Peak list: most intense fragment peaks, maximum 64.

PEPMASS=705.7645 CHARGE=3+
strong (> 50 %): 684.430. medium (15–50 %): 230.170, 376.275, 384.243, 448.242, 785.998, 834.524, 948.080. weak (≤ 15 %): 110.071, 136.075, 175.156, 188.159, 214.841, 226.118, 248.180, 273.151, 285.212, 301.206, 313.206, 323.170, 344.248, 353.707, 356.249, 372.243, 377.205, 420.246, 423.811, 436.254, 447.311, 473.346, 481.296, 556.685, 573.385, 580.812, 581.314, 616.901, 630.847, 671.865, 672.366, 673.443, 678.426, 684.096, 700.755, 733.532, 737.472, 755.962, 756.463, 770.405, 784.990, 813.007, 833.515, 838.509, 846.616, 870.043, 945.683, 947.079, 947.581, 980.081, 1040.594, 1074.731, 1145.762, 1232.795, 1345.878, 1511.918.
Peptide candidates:
1. (tmt)-M(ox)APPQISAEVLK(tmt)K(tmt) - firm, 99%
Mods: a TMT 6/10/11-plex tag on the N-terminus, oxidation on M1, a TMT 6/10/11-plex tag on K12 and a TMT 6/10/11-plex tag on K13 | Calculated monoisotopic mass: 2114.2742 Da | Error: -1.2 ppm | Intensity explained: 64% | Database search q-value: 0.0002 | Order not fixed by the main ion series: none
Marked peaks:
230.170: intact tag
323.170: internal PPQ
376.275: y1
377.205: b1
384.243: b2-CH4SO
420.246: a2
423.811: y3^2
436.254: internal PPQI
448.242: b2
473.346: y4^2
481.296: b3-CH4SO
556.685: y11^3
573.385: y6^2
616.901: y7^2
673.443: y8^2
684.430: precursor-CH4SO^3
733.532: y2
737.472: y9^2
770.405: b5
785.998: y10^2
834.524: y11^2
846.616: y3
870.043: y12^2
945.683: y4
1074.731: y5
1145.762: y6
1232.795: y7
1345.878: y8

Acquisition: Enzyme: trypsin.